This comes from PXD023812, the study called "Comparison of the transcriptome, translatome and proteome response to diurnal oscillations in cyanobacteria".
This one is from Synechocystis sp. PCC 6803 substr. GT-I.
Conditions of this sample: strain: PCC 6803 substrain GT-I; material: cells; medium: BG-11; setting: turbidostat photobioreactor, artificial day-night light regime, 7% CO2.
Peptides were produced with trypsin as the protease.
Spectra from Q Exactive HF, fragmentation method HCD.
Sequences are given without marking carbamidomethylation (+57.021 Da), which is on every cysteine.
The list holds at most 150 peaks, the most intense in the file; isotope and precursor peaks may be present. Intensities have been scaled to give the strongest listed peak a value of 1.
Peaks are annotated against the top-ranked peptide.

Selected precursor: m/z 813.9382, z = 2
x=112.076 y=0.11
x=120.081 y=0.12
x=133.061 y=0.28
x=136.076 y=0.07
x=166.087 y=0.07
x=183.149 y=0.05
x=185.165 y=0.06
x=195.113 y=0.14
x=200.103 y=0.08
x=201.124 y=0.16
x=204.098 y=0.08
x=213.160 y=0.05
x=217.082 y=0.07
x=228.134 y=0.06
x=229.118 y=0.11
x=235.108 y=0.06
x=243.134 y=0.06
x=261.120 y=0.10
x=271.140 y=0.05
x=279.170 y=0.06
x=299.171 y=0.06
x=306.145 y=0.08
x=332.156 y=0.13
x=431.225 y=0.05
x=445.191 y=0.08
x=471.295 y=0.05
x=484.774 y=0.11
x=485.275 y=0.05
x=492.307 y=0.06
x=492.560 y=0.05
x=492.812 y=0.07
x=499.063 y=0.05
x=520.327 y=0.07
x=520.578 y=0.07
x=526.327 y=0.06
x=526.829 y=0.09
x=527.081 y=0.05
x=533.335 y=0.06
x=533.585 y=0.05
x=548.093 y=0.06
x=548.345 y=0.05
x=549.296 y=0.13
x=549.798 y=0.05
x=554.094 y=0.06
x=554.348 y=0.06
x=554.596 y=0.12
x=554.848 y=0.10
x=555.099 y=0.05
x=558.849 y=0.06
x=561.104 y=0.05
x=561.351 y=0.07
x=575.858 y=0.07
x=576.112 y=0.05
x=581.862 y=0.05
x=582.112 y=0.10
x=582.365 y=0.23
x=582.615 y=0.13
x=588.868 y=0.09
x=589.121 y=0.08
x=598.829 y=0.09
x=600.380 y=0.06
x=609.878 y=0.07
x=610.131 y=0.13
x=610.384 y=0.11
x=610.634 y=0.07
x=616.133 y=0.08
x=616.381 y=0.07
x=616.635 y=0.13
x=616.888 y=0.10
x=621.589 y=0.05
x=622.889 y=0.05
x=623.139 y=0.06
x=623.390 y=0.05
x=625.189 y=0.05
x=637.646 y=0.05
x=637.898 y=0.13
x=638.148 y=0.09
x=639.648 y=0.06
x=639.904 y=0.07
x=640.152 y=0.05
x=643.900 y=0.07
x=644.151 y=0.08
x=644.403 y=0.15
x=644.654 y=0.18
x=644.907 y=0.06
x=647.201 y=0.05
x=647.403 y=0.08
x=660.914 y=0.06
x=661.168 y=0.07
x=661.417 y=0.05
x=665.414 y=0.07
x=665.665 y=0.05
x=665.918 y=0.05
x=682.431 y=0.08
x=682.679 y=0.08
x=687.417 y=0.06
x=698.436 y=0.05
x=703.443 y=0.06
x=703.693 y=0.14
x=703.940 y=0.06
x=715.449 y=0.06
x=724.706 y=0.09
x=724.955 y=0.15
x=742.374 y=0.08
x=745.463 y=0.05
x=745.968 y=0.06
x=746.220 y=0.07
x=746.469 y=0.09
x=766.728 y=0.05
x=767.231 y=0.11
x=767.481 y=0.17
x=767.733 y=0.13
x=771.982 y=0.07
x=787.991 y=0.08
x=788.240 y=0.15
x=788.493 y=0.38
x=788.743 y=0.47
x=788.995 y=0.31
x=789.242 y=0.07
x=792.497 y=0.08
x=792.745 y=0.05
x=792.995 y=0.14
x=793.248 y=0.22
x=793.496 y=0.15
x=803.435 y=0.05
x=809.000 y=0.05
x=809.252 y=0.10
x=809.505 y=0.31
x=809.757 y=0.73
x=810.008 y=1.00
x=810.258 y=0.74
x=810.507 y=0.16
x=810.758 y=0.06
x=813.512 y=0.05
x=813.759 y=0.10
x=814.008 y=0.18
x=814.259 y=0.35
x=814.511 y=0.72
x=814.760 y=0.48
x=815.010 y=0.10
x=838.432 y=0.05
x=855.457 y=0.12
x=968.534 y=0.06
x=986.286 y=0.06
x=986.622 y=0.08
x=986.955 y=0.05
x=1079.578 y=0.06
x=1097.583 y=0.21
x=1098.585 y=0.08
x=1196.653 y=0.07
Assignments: y1 at 133.061; b2 at 200.103; y2 at 204.098; y3 at 261.120; b3 at 271.140; y4 at 332.156; y5 at 431.225; b7 at 742.374; b8-NH3 at 838.432; b8 at 855.457; b9 at 968.534; b10-H2O at 1079.578; b10 at 1097.583; b10 isotope at 1098.585; b11 at 1196.653
Interpretation: QAAITQELLEVVAGAN, 0.85; else AQAITQELLEVVAGAN, 0.05
Chemical formula: C70H119N19O25
Theoretical neutral mass: 1625.8625 Da
Mass error: -0.4 ppm
Bond coverage: 11 of 15
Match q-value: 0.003
Protein match: ATP synthase gamma chain (atpG, P17253)
Protein positions: 297-312
Neutral mass: 1625.862 Da
Termini: one end was not made by the enzyme
Order not fixed by the main ion series: Q1-A2, I4-E7